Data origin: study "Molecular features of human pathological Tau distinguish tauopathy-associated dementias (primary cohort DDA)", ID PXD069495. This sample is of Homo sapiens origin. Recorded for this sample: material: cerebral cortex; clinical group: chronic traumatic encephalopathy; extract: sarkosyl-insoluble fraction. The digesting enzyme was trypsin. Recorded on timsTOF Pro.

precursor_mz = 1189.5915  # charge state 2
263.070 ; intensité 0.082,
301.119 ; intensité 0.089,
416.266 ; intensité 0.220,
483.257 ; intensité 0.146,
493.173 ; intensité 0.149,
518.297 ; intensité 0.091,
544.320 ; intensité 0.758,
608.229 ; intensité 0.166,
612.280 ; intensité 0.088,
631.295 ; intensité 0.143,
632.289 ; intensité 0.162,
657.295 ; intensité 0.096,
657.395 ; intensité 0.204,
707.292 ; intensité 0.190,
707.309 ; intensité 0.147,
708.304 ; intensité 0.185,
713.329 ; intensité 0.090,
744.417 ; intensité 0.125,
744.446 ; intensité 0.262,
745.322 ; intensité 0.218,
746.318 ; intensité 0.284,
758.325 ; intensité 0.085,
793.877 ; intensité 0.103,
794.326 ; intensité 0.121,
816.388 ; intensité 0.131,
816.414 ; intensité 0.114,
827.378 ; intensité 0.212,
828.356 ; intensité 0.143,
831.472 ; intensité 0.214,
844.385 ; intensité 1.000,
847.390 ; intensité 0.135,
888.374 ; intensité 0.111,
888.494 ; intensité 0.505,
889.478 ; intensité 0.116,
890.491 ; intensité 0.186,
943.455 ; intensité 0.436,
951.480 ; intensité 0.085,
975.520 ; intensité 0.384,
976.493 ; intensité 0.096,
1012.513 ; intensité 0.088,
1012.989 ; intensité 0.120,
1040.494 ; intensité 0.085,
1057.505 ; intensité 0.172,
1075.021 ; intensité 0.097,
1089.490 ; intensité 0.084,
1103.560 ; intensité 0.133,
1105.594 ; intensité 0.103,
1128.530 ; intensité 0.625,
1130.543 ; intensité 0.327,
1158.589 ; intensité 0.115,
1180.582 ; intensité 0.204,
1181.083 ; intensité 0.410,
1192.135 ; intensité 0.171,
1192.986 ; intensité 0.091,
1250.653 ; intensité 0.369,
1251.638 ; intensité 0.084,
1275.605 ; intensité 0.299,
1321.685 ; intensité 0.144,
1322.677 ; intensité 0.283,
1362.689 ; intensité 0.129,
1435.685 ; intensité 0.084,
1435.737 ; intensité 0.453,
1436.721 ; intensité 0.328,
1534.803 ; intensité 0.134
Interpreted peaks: 416.266 y4; 544.320 y5; 657.395 y6; 744.446 y7; 831.472 y8; 888.494 y9; 975.520 y10; 1250.653 y12; 1321.685 y13; 1435.737 y14; 1534.803 y15; 745.322 b6; 844.385 b7; 943.455 b8; 1057.505 b9; 1128.530 b10; 1275.605 b11; 612.280 b5-H2O; 816.388 a7; 1180.582 prec-H2O^2+; 1181.083 prec-NH3^2+
Possible peptides:
#1 [Formyl]-IQTQMDVVNAFQSGSSIQGALR (moderate)
Observed mass: 2377.168 Da